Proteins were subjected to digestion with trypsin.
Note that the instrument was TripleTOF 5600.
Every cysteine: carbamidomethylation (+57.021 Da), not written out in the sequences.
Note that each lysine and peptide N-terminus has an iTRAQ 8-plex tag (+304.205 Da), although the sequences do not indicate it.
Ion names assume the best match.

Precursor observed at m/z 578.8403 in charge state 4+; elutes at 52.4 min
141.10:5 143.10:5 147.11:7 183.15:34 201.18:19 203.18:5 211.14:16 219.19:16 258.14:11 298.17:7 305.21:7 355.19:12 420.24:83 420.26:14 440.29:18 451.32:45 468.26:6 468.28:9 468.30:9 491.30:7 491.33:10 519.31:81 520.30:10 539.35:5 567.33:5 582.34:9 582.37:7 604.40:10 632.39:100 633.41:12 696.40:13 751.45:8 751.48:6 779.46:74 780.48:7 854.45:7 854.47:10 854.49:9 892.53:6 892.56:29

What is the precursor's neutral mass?
2311.332 Da, obtained as 4 × (m/z − 1.00728).

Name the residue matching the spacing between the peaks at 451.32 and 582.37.
The residue matching the gap of 131.05 is methionine (M), residue mass 131.04.

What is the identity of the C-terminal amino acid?
K = lysine.

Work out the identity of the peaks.
183.15 internal LP-28
211.14 internal LP
258.14 internal ISG
298.17 internal PIS
305.21 tag ion
420.24 b1
451.32 y1
468.26 y6-18^2+
468.28 internal PISGL
519.31 b2
582.37 y2
604.40 a3
632.39 b3
696.40 y3
779.46 b4
854.47 y5
892.56 b5

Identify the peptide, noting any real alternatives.
DVIFLPISGLVGTNMK
Posterior probability: 0.99